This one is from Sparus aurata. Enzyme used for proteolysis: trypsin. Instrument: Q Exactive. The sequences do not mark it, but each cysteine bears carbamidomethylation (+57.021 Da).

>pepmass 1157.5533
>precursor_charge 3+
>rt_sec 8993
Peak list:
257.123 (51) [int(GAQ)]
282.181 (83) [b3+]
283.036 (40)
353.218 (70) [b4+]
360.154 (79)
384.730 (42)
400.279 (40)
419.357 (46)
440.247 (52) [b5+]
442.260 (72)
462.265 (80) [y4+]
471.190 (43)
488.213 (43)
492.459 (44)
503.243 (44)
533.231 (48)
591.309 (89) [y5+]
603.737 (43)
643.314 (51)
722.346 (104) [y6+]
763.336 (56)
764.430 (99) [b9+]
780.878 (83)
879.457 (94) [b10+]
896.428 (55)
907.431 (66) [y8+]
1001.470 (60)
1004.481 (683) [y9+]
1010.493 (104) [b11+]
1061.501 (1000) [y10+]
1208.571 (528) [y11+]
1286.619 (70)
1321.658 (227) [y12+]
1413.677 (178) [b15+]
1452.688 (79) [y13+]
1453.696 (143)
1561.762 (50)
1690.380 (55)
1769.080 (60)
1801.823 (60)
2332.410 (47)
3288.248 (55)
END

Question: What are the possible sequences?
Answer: PALASGGPIDMFGAQFETEVMLFGPGQMETSVR - secure

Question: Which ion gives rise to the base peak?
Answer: The ion y10+ accounts for m/z 1061.501: the last 10 residues (GPGQMETSVR), charge 1+.